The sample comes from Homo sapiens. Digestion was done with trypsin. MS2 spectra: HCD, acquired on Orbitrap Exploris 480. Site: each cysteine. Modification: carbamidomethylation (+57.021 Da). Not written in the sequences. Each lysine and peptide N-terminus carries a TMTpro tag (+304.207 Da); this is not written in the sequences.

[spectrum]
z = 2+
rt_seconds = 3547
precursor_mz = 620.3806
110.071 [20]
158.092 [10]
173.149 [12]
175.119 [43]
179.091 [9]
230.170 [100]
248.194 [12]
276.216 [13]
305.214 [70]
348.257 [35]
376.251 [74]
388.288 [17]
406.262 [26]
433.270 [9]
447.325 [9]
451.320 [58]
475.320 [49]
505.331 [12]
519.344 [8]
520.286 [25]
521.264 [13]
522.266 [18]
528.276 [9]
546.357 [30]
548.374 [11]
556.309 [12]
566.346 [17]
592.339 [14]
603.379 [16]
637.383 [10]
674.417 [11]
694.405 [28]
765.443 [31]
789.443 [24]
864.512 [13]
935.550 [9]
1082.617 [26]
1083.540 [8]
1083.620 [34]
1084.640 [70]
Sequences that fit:
1. AVAGADK: 99%
Monoisotopic mass: 1238.7480 Da; Share of listed intensity explained: 47%; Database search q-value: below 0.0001; Species: Homo sapiens
Marked peaks: {"cleaved tag": 305.21, "a1": 348.26, "b1": 376.25, "a2": 447.33, "y1": 451.32, "b2": 475.32, "b3": 546.36, "y2": 566.35, "b4": 603.38, "y3": 637.38, "b5": 674.42, "y4": 694.41, "y5": 765.44, "b6": 789.44, "y6": 864.51}